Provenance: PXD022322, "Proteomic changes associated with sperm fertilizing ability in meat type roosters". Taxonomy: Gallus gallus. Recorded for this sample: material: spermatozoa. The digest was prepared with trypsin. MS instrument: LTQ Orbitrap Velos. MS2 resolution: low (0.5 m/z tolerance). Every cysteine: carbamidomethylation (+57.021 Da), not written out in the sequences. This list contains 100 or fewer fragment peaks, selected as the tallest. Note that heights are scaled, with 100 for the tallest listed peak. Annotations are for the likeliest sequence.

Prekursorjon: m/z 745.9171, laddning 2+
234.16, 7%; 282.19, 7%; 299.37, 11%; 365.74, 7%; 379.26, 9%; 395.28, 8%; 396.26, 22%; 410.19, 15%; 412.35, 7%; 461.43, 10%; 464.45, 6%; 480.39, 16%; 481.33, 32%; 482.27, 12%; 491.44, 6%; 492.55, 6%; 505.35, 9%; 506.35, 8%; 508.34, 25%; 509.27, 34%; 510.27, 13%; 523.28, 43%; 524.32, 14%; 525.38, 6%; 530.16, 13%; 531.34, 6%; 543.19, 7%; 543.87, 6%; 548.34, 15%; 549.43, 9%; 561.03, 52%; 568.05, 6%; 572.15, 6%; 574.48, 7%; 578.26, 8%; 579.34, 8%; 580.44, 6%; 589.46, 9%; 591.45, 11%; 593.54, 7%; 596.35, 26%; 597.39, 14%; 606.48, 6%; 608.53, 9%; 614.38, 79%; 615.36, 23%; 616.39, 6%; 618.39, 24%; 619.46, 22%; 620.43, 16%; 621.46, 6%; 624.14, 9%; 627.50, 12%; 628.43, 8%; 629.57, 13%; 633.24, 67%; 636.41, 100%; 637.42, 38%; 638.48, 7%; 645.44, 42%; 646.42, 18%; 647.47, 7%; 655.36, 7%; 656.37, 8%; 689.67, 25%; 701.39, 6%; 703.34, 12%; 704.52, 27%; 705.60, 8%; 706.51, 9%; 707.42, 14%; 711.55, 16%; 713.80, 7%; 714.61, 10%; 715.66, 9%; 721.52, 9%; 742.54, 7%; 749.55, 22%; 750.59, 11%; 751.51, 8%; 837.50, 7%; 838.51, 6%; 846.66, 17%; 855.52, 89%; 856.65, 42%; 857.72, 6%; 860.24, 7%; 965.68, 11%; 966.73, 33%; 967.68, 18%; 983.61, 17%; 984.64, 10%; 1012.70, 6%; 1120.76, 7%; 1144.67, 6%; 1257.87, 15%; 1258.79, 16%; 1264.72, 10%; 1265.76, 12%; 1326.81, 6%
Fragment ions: y2+ +SK (234.16), y4+ +NL (461.43), y5+ +S (548.34), y6+ +P (645.44), y7+ +P (742.54), y8+ +L (855.52), y9+ +Q (983.61), y10+ +H (1120.76), y10++ (561.03), y11++ +G (589.46), y12+ +S (1264.72), y12++ (633.24), y13++ +I (689.67), b5+ (508.34), b6+ +Q (636.41), b7+ +L (749.55), b8+ +P (846.66), b11+ +PSN (1144.67), b12+ +L (1257.87), b12++ (629.57), y8-H2O+ (837.50), b6-H2O+ (618.39), b10-H2O+ (1012.70), b13-H2O+ (1326.81), a5+ (480.39), a7+ (721.52), b6+ isotope (637.42), y6+ isotope (646.42), b7+ isotope (750.59), y8+ isotope (856.65), y9+ isotope (984.64)
Candidate sequences:
#1 LISGHQLPPSNLSK, almost certain, 99%
PTMs: none
Mass error: -3.8 ppm
Share of listed intensity explained: 46%
Cleavages seen: 12 of 13
Species: Gallus gallus
Observed mass: 1489.820 Da
Residues the ladder does not order: S13-K14